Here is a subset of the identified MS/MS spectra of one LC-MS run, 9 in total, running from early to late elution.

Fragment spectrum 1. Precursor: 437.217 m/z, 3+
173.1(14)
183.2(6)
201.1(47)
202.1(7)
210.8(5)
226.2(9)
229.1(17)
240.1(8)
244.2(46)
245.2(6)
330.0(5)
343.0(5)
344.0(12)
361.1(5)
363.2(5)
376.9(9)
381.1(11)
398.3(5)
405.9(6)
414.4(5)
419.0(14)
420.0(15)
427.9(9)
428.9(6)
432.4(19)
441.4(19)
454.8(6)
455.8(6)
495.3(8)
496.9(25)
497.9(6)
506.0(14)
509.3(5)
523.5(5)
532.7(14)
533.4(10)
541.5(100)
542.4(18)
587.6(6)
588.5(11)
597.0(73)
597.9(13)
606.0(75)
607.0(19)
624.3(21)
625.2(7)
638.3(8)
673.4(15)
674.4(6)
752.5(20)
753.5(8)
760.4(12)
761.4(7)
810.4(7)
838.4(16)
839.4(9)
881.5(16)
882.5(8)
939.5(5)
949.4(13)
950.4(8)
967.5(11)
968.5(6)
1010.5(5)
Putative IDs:
* VEAEEKENHPK (prob. 0.99)
Chemical formula: C55H88N16O21 | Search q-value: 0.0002 | Measured neutral mass: 1308.629 Da
Peak annotations: 201.1 a2; 226.2 y2-H2O; 229.1 b2; 244.2 y2; 344.0 b6^2; 363.2 y3-H2O; 376.9 y6^2; 432.4 y7-H2O^2; 441.4 y7^2; 495.3 y4; 496.9 y8-H2O^2; 506.0 y8^2; 541.5 y9^2; 597.0 y10-H2O^2; 606.0 y10^2; 624.3 y5; 625.2 y5 13C; 752.5 y6; 753.5 y6 13C; 881.5 y7; 882.5 y7 13C; 1010.5 y8

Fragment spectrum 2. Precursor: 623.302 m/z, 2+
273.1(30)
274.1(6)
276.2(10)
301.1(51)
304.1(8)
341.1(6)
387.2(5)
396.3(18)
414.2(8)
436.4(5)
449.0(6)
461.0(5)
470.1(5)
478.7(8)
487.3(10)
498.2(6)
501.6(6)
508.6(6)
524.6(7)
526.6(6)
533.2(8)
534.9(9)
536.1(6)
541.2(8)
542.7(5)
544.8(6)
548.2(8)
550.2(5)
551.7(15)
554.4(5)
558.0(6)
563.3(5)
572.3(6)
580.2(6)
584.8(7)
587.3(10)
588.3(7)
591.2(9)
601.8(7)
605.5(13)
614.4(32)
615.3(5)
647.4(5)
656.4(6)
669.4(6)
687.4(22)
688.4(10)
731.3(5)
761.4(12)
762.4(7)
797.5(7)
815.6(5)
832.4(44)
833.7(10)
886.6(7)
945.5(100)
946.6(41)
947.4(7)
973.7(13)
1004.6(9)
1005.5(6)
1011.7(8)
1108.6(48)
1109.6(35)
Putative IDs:
* HYLANNQETR (prob. 0.99)
Chemical formula: C52H80N18O18 | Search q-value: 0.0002 | Measured neutral mass: 1244.589 Da
Peak annotations: 273.1 a2; 276.2 y2; 301.1 b2; 387.2 y3-H2O; 396.3 b3-H2O; 414.2 b3; 533.2 y4; 614.4 p-H2O^2; 647.4 y5; 761.4 y6; 762.4 y6 13C; 832.4 y7; 945.5 y8; 946.6 y8 13C; 1108.6 y9; 1109.6 y9 13C

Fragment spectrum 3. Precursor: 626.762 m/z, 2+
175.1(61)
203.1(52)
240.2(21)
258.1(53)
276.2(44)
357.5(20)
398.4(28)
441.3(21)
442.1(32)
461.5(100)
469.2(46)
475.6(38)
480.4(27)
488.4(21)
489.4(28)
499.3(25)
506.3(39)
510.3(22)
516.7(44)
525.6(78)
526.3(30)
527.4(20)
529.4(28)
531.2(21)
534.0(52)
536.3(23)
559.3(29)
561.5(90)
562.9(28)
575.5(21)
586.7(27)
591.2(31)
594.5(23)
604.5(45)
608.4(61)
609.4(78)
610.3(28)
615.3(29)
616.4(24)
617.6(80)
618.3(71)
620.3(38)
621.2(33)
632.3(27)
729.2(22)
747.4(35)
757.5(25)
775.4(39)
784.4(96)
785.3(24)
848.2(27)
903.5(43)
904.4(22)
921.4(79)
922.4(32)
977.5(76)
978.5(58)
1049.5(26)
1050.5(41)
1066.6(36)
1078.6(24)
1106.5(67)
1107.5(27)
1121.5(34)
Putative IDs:
* MAEHYDTEEK (prob. 0.99)
Chemical formula: C52H77N13O21S | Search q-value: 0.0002 | Measured neutral mass: 1251.509 Da
Peak annotations: 175.1 a2; 203.1 b2; 276.2 y2; 441.3 a4; 461.5 y7^2; 469.2 b4; 489.4 b8^2 or y4-NH3; 506.3 y4; 561.5 y9^2; 617.6 p-H2O^2; 632.3 b5; 729.2 b6-H2O; 747.4 b6; 784.4 y6; 785.3 y6 13C; 848.2 b7; 921.4 y7; 922.4 y7 13C; 977.5 b8; 978.5 b8 13C; 1050.5 y8; 1106.5 b9; 1107.5 b9 13C; 1121.5 y9

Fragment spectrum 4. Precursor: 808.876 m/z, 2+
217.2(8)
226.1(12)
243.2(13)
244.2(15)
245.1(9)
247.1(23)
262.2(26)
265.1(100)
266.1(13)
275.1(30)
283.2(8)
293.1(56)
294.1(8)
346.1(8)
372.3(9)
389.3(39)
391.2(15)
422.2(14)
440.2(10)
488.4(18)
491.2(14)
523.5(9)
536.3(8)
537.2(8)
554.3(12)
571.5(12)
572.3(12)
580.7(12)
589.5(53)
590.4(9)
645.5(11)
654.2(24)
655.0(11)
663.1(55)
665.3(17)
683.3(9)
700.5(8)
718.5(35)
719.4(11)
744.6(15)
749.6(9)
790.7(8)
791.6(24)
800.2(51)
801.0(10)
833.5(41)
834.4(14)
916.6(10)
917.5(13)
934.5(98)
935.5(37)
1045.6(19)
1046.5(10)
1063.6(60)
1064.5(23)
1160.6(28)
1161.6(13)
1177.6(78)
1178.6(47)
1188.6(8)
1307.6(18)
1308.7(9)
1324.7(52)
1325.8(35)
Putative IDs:
* EYFNETDETVNKK (prob. 0.99)
Chemical formula: C70H105N17O27 | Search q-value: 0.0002 | Measured neutral mass: 1615.737 Da
Peak annotations: 265.1 a2; 275.1 b2-H2O; 293.1 b2; 372.3 y3-NH3; 389.3 y3; 422.2 b3-H2O; 440.2 b3; 488.4 y4; 523.5 y9-H2O^2; 536.3 b4-H2O; 554.3 b4; 571.5 y5-H2O; 572.3 y5-NH3; 589.5 y5; 590.4 y5 13C; 663.1 y11^2; 665.3 b5-H2O; 683.3 b5; 700.5 y6-H2O; 718.5 y6; 719.4 y6 13C; 744.6 y12^2; 800.2 p-H2O^2; 833.5 y7; 834.4 y7 13C; 917.5 y8-NH3; 934.5 y8; 935.5 y8 13C; 1045.6 y9-H2O; 1063.6 y9; 1064.5 y9 13C; 1160.6 y10-NH3; 1161.6 y10-NH3 13C; 1177.6 y10; 1178.6 y10 13C; 1307.6 y11-NH3; 1308.7 y11-NH3 13C; 1324.7 y11; 1325.8 y11 13C

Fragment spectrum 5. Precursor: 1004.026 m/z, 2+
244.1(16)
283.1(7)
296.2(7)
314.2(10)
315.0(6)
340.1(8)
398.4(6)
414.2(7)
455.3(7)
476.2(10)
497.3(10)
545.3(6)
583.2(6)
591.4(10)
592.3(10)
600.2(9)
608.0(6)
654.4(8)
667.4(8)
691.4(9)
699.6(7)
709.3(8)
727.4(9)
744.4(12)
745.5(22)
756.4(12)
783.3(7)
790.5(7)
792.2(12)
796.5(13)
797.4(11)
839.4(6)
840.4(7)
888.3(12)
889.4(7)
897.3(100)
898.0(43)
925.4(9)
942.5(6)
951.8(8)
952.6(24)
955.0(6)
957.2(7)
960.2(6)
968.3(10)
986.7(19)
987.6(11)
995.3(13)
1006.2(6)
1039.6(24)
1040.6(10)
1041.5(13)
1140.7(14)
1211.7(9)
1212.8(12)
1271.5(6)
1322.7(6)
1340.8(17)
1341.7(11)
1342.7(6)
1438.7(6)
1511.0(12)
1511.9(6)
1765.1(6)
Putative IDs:
* VDPNAGLEATPKDVIENPK (prob. 0.99)
Chemical formula: C87H143N23O31 | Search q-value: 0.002 | Measured neutral mass: 2006.037 Da
Peak annotations: 244.1 y2; 340.1 y3-H2O; 398.4 a4; 497.3 b5; 600.2 y5; 667.4 b7; 699.6 y6; 727.4 y13^2; 756.4 y14^2; 796.5 b8; 888.3 y17-H2O^2; 897.3 y17^2; 942.5 y8; 968.3 b10; 995.3 p-H2O^2; 1039.6 y9; 1040.6 y9 13C; 1140.7 y10; 1211.7 y11; 1322.7 y12-H2O; 1340.8 y12; 1341.7 y12 13C; 1511.0 y14; 1511.9 y14 13C

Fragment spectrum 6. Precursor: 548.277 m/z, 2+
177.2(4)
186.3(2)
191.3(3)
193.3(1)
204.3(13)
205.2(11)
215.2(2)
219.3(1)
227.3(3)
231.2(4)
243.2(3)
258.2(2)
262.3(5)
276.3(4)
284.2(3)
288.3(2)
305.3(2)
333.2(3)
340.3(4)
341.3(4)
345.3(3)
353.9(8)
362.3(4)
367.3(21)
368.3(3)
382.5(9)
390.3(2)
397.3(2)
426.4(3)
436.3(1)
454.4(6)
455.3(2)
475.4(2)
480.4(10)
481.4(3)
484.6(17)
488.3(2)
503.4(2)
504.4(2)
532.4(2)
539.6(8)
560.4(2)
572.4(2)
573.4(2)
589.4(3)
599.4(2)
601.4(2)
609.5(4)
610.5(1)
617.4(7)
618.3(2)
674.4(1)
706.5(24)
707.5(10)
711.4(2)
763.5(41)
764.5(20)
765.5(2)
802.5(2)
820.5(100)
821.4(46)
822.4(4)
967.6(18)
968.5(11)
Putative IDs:
* GAFGGPELYGK (prob. 0.99)
Chemical formula: C51H74N12O15 | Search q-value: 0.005 | Measured neutral mass: 1094.539 Da
Peak annotations: 186.3 y2-H2O; 204.3 y2; 258.2 b3-H2O; 276.3 b3; 333.2 b4; 353.9 y6^2; 362.3 a5; 367.3 y3; 368.3 y3 13C; 382.5 y7^2; 390.3 b5; 480.4 y4; 481.4 y4 13C; 484.6 y9^2; 609.5 y5; 610.5 y5 13C; 706.5 y6; 707.5 y6 13C; 711.4 b8-H2O; 763.5 y7; 764.5 y7 13C; 802.5 y8-H2O; 820.5 y8; 821.4 y8 13C; 967.6 y9; 968.5 y9 13C

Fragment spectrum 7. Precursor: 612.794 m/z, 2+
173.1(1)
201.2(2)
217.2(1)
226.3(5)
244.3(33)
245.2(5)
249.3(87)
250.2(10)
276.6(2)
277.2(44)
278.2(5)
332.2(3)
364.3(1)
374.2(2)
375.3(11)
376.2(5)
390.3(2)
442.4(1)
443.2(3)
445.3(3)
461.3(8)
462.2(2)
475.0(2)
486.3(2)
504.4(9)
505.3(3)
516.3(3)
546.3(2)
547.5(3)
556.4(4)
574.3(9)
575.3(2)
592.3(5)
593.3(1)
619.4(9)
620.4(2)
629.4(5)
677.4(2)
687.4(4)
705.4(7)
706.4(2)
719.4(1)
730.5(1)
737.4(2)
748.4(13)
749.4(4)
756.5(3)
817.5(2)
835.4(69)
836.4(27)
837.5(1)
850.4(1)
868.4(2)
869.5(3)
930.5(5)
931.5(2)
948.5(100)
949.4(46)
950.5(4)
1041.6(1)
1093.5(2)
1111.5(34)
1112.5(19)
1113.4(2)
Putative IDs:
* IYLSEDEMPK (prob. 0.99)
Chemical formula: C54H85N11O19S | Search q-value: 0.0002 | Measured neutral mass: 1223.573 Da
Peak annotations: 226.3 y2-H2O; 244.3 y2; 249.3 a2; 277.2 b2; 375.3 y3; 390.3 b3; 486.3 y4-H2O; 504.4 y4; 505.3 y4 13C; 556.4 y9^2; 619.4 y5; 620.4 y5 13C; 748.4 y6; 749.4 y6 13C; 817.5 y7-H2O; 835.4 y7; 836.4 y7 13C; 930.5 y8-H2O; 948.5 y8; 949.4 y8 13C; 1111.5 y9; 1112.5 y9 13C

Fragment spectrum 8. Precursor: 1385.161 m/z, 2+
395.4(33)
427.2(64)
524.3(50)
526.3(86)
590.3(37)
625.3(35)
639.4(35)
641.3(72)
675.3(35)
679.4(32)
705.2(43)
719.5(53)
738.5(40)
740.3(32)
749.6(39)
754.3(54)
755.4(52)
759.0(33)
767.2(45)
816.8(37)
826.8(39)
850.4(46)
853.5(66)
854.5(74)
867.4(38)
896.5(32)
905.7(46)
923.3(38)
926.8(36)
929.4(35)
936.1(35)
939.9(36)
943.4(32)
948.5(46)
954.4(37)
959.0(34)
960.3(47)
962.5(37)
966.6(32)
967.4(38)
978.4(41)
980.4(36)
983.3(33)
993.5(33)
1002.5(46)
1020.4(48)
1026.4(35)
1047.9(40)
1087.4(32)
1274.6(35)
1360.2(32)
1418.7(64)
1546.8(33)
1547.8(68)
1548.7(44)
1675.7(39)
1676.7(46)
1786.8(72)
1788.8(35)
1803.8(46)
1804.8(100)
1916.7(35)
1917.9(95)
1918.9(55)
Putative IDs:
* VIDPVTEVIQEEGSYMEMETTQIK (prob. 0.90)
Chemical formula: C119H193N27O44S2 | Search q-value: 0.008 | Measured neutral mass: 2768.307 Da
Peak annotations: 524.3 b5; 590.3 y5; 625.3 b6; 719.5 y6; 754.3 b7; 850.4 y7; 853.5 b8; 948.5 b9-H2O; 959.0 y16^2; 966.6 b9; 1546.8 y13; 1675.7 y14; 1676.7 y14 13C; 1803.8 y15

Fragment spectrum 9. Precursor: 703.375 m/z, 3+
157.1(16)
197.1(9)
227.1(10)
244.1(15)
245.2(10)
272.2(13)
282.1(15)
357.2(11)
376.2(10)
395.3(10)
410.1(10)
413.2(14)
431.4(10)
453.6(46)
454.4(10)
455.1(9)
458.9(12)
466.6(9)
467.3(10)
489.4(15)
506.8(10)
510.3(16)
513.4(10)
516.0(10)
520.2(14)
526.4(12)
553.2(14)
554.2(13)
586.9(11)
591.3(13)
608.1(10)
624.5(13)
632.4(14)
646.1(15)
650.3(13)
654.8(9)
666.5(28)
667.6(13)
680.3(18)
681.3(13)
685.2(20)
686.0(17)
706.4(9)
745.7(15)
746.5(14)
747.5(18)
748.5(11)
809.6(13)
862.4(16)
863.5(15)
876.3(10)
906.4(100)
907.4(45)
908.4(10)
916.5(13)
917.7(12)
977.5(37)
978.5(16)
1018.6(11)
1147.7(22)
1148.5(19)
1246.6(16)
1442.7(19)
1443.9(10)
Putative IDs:
* GVDPALLPVVGIAPEWMSEK (prob. 0.99)
Chemical formula: C97H154N22O28S | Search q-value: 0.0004 | Measured neutral mass: 2107.103 Da
Peak annotations: 157.1 b2; 244.1 a3; 272.2 b3; 453.6 y7^2; 489.4 y8^2; 553.2 b6; 650.3 b14^2; 666.5 b7; 667.6 b7 13C; 680.3 y5; 809.6 y6; 862.4 b9; 906.4 y7; 907.4 y7 13C; 977.5 y8; 978.5 y8 13C; 1018.6 b11; 1147.7 y10; 1148.5 y10 13C; 1246.6 y11; 1442.7 y13; 1443.9 y13 13C

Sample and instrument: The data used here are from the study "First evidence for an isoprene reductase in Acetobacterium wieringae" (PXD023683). Recorded for this sample: organism: enrichment culture (Acetobacterium wieringae and Comamonas sp.); material: cells; medium: H2/bicarbonate minimal medium; treatment: no isoprene; time: 10 days. The proteins were cleaved with trypsin. The measurements used Orbitrap Fusion Lumos as the mass spectrometer and HCD for fragmentation. Fragment tolerance: 0.5 m/z.